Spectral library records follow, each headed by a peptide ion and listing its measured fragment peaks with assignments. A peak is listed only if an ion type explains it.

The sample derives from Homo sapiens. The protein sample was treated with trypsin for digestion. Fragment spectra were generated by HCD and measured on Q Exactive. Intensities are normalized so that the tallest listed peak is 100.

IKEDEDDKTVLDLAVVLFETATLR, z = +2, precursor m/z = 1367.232
• 120.081 : 55 [immonium F]
• 175.119 : 54 [y1]
• 183.113 : 18 [TV-H2O internal]
• 201.123 : 15 [TV internal]
• 288.202 : 17 [y2]
• 342.207 : 18 [LDL internal]
• 561.340 : 37 [y5]
• 690.372 : 20 [y6]
• 730.324 : 26 [b6]
• 837.446 : 44 [y7]
• 845.364 : 45 [b7]
• 846.353 : 20 [b7 isotope]
• 950.536 : 80 [y8]
• 955.428 : 19 [b8-H2O]
• 973.443 : 71 [b8]
• 1049.589 : 57 [y9]
• 1074.480 : 27 [b9]
• 1148.659 : 37 [y10]
• 1155.559 : 36 [b10-H2O]
• 1173.566 : 63 [b10]
• 1219.692 : 63 [y11]
• 1286.642 : 41 [b11]
• 1332.785 : 81 [y12]
• 1358.211 : 42 [prec-H2O++]
• 1401.692 : 41 [b12]
• 1447.809 : 63 [y13]
• 1560.885 : 100 [y14]
• 1585.824 : 29 [b14]
• 1659.976 : 73 [y15]
• 1761.054 : 80 [y16]
• 1889.151 : 24 [y17]
• 2004.132 : 23 [y18]
• 2119.183 : 20 [y19]
Probability: 0.95